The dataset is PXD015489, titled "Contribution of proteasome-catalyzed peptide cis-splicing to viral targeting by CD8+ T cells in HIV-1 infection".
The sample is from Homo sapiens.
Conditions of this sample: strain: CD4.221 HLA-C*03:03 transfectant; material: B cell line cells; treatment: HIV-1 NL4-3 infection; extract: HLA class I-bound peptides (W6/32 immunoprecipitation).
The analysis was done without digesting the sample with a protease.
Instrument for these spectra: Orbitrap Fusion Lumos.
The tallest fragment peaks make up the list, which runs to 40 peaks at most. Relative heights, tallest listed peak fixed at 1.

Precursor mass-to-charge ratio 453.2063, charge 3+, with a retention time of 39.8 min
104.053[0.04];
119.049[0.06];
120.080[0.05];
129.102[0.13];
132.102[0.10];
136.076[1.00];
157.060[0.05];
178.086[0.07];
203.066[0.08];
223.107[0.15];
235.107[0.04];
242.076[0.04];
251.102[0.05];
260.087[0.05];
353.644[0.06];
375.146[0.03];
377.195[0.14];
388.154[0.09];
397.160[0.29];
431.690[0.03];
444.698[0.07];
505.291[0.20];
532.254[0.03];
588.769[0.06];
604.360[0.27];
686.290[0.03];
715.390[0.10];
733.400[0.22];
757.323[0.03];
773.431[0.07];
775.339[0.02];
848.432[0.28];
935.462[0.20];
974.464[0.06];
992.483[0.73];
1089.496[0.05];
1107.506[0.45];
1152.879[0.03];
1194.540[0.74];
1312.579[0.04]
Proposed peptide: YSDGSDEVKRAM
Certainty: 0.99
Chemical formula: C55H88N16O22S
Share of listed intensity explained: 79%
Backbone bonds with an ion: 9 of 11
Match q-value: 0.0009
Neutral mass: 1356.597 Da
Order not shown by the fragments: R10-M12
Peak identities: Imm-M (104.053) | Imm-Y (136.076) | internal SD (203.066) | a2 (223.107) | internal SDG-H2O (242.076) | b2 (251.102) | internal SDG (260.087) | y3 (377.195) | y4 (505.291) | y11-H2O++ (588.769) | y5 (604.360) | y6-H2O (715.390) | y6 (733.400) | y7 (848.432) | y8 (935.462) | y9-H2O (974.464) | y9 (992.483) | y10-H2O (1089.496) | y10 (1107.506) | y11 (1194.540)